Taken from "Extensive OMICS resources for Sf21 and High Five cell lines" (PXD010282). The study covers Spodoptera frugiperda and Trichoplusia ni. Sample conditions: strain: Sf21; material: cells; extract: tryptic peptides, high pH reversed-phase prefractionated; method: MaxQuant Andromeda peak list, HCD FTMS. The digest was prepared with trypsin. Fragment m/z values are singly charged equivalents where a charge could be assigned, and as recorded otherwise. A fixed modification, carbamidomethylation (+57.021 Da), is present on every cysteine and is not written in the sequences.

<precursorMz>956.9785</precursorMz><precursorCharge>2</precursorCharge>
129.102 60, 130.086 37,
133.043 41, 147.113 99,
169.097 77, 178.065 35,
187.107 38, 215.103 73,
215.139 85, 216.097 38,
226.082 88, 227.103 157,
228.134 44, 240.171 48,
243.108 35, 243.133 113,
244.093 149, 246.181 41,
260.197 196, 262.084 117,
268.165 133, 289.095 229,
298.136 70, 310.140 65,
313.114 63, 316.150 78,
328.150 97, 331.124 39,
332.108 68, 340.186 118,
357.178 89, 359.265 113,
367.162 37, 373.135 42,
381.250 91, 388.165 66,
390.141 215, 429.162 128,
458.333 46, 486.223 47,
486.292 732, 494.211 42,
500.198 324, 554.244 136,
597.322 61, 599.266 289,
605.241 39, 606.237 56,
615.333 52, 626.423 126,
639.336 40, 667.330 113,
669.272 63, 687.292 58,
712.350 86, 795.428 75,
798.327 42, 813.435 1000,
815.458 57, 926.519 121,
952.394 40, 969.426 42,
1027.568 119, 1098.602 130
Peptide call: LENESNQATIPTEPEIK
Confidence in the match: high
Also possible: nothing close
Modified residues: none
Chemical formula: C81H133N21O32
Precursor error: -0.1 ppm
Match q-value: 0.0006
Order not shown by the fragments: L1-E2, S5-N6, P11-T12, P14-E15
Ion assignments:
y1-H2O 129.102
y1-NH3 130.086
y1 147.113
a2 215.139
internal-EN-CO 216.097
internal-EN-H2O 226.082
internal-EP 227.103
internal-NQ 243.108
b2 243.133
internal-EN 244.093
y2 260.197
internal-PTE-H2O 310.140
internal-NES-H2O 313.114
internal-PTE 328.150
internal-NES 331.124
internal-PEI 340.186
b3 357.178
internal-ENE 373.135
b4 486.223
y4 486.292
internal-PTEPE 554.244
y5-H2O 597.322
y5 615.333
internal-PTEPEI 667.330
b6 687.292
y7-H2O 795.428
b7-NH3 798.327
y7 813.435
y8 926.519
b9-H2O 969.426
y9 1027.568
y10 1098.602